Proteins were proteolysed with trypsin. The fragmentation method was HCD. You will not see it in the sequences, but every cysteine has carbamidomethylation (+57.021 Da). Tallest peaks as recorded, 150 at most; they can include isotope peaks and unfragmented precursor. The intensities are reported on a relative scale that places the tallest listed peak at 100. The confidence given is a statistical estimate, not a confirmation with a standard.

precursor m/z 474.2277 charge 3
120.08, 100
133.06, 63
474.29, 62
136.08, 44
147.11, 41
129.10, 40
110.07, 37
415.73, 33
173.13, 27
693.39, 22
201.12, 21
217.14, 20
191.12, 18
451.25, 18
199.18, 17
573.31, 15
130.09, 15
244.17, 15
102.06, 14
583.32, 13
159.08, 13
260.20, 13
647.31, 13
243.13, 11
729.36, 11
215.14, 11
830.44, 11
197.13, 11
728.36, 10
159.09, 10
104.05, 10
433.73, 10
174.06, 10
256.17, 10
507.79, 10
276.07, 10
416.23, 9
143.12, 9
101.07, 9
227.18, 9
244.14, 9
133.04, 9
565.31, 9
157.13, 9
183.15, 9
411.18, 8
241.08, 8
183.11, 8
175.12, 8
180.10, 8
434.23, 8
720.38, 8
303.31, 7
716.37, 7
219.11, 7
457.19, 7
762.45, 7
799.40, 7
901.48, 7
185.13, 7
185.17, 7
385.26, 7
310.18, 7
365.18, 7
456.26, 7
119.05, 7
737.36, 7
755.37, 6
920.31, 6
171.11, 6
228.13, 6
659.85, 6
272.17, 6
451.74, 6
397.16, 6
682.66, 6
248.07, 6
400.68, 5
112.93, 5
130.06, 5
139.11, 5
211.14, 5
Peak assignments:
* 147.11 = y1 +K
* 260.20 = y2 +L
* 693.39 = y7
* 830.44 = y8 +H
* 415.73 = y8²⁺
* 901.48 = y9 +A
* 451.25 = y9²⁺
* 507.79 = y10²⁺ +I
* 573.31 = y11²⁺ +M
* 276.07 = b2 +DC
* 129.10 = y1-H2O
* 130.09 = y1-NH3
* 310.18 = y6-NH3²⁺
* 248.07 = a2
* 104.05 = imm. M
* 110.07 = imm. H
* 120.08 = imm. F
* 133.04 = imm. C(cam)
* 416.23 = y8²⁺ 13C
Proposed peptides: {"DCMIAHGAASFLK": "very high"}
Modifications: only the fixed ones
Elemental formula: C61H97N17O18S2
Theoretical neutral mass: 1419.6639 Da
Error: -1.8 ppm
Matched intensity: 36%
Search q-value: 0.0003
Measured neutral mass: 1419.661 Da
Residues whose order the peaks leave open: D1-C2, G7-F11